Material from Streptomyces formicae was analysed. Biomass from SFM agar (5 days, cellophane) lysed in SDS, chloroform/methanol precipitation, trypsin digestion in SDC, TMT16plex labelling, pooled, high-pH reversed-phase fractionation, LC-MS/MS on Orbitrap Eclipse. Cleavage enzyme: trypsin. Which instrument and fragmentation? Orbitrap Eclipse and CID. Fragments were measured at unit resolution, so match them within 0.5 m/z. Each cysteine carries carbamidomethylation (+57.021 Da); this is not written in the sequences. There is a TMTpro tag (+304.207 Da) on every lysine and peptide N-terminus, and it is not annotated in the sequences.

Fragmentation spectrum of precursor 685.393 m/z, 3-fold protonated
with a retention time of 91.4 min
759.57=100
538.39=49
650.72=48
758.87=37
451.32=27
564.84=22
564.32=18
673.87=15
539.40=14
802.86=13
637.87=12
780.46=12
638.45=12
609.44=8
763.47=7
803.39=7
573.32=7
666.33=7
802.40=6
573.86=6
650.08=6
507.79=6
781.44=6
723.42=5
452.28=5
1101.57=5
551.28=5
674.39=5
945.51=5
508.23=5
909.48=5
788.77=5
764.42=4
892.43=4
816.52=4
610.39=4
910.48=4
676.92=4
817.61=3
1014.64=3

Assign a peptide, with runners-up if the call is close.
VVEAIESIEGNASK (prob. 99%)

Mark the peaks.
451.32 → y1
452.28 → y1 isotope
507.79 → b7-H2O++
538.39 → y2
539.40 → y2 isotope
564.32 → b8-H2O++
573.32 → b8++
609.44 → y3
610.39 → y3 isotope
637.87 → b9++
758.87 → b12++
763.47 → y5-NH3
764.42 → y5-NH3 isotope
780.46 → y5
781.44 → y5 isotope
802.86 → b13++
816.52 → b5
892.43 → y6-NH3
909.48 → y6
945.51 → b6

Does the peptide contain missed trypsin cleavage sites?
There are none.